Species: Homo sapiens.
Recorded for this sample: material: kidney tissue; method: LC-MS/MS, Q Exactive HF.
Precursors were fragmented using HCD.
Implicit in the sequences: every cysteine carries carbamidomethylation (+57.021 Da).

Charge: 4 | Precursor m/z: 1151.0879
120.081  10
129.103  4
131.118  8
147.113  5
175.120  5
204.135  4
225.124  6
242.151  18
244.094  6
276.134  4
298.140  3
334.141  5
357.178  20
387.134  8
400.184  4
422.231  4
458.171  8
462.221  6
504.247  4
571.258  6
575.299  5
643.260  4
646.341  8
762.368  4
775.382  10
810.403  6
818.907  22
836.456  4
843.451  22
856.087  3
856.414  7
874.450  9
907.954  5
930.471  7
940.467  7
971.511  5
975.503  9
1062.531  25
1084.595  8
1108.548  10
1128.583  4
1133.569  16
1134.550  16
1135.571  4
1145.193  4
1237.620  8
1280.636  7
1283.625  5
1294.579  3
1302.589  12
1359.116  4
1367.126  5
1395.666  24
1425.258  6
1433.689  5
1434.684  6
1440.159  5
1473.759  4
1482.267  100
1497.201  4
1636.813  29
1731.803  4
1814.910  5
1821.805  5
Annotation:
120.081,Imm-F
129.103,y1-H2O
147.113,y1
204.135,y2
334.141,DFA internal
357.178,NLE internal
462.221,y4
504.247,LQDF internal
575.299,y5
646.341,y6
762.368,y14²⁺
775.382,y7
810.403,y15-NH3²⁺
818.907,y15²⁺
874.450,y8
975.503,y9
1062.531,y10
1133.569,y11
1280.636,y12
1395.666,y13
1636.813,y15
Putative IDs:
- [Carbamyl]-EMEAKQNLERHISTLNIQLSDSKKKLQDFASTVEALEEGK (confidence 0.90)
Modified residues: carbamylation on the N-terminus
Chemical formula: C196H326N56O69S
Calculated mass: 4600.3443 Da
Precursor mass error: -4.7 ppm
Intensity explained: 39%
Protein's organism: Homo sapiens
Measured neutral mass: 4600.322 Da